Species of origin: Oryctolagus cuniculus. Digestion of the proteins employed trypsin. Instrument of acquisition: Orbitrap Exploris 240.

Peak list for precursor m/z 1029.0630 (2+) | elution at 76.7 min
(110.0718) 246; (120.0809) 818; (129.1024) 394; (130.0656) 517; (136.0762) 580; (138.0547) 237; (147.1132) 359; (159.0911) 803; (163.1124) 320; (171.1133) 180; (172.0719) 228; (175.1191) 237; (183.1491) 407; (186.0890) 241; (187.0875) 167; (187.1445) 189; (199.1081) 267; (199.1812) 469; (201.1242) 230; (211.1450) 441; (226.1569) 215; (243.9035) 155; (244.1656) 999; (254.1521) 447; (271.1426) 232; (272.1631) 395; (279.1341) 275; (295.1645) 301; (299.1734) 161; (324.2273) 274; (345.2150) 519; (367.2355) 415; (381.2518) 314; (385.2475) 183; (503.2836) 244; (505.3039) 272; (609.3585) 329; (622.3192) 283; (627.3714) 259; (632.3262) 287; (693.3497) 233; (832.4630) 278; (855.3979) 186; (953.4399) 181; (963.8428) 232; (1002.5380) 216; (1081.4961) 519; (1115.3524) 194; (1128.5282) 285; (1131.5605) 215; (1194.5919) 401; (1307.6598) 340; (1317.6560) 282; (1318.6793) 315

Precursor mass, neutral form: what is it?
Mass (neutral) 2056.111 Da, computed as (m/z − 1.00728) × 2.

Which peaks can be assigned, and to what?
[(244.1656, "a3"), (159.0911, "imm. W"), (254.1521, "b3-H2O"), (367.2355, "b4-H2O"), (272.1631, "b3"), (129.1024, "y1-H2O"), (147.1132, "y1"), (609.3585, "b6-H2O"), (632.3262, "y5"), (1317.6560, "y11"), (627.3714, "b6"), (503.2836, "y4"), (1002.5380, "y9"), (385.2475, "b4"), (171.1133, "b2")]

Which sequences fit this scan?
GLTLIELWEGLTVEDIQK, 0.99
Looks chimeric with: LLTALNEC[Carbamidomethyl]TEWGQIFILDC[Carbamidomethyl]LANYTPK/3 at m/z 1028.51, with y3 345.2150, y5 622.3192, y9 1081.4961, y10 1194.5919